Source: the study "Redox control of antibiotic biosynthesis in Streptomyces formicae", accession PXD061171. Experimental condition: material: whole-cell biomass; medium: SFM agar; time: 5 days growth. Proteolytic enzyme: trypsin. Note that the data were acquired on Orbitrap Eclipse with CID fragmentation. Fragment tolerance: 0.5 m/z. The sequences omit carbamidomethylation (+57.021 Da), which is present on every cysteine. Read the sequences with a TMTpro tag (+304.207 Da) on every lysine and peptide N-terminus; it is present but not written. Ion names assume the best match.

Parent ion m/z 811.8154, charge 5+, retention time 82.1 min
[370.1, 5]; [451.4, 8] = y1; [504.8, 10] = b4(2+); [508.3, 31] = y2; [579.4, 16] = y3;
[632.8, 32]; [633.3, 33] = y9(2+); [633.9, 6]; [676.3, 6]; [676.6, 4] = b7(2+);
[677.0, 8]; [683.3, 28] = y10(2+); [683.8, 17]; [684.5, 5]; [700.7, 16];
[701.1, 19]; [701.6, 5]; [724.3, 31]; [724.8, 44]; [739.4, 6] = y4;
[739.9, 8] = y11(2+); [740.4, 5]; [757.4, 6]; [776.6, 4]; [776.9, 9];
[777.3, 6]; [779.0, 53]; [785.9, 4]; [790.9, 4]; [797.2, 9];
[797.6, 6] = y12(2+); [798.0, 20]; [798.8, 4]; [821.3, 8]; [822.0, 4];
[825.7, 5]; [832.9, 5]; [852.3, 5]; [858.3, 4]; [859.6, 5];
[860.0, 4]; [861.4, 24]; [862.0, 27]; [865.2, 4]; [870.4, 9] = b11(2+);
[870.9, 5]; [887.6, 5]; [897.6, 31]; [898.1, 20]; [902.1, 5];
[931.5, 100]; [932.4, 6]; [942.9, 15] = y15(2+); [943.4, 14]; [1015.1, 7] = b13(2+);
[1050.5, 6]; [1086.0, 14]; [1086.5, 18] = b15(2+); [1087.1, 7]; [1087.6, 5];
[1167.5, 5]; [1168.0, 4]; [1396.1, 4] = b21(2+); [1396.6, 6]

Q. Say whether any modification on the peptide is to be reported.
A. Nope.

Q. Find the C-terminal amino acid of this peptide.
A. It is lysine (K).

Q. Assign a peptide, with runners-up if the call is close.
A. KATVPFVSDADCEAAYGADLTPGEELCAGK
How sure: very high, 99%

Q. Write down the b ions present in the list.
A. b4, b7, b11, b13, b15 and b21.

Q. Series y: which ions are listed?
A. y1, y2, y3, y4, y9, y10, y11, y12 and y15.

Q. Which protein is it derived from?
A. Trypsin-like protease (KY5_1984c, A0A291Q5W9), residues 184 to 213.